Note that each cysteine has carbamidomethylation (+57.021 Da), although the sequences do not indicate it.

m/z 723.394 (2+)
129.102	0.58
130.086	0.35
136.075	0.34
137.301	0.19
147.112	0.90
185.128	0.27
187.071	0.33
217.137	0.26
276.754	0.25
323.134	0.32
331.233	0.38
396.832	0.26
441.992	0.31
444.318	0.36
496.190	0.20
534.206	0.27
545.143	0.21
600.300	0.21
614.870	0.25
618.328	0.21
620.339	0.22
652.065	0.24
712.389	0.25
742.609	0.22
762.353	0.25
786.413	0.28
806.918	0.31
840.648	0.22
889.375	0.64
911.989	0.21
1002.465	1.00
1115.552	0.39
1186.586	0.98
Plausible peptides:
  RDNTIECIIAIK	secure
PTMs: only the fixed ones; Elemental formula: C61H108N18O20S; Calculated mass: 1444.7708 Da; Neutral mass: 1444.773 Da; Residues the ladder does not order: R1-C7
Explained peaks: {"y1-H2O": 129.102, "y1-NH3": 130.086, "y1": 147.112, "int. IA": 185.128, "y3": 331.233, "y4": 444.318, "b7": 889.375, "b8": 1002.465, "b9": 1115.552, "b10": 1186.586}

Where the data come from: Material from Sparus aurata was analysed. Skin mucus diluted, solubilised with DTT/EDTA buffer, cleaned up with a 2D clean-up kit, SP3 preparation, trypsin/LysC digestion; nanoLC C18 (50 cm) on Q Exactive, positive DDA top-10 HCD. Experimental condition: material: skin mucus; treatment: hypoxia. The protease here was trypsin. MS/MS acquired on Q Exactive.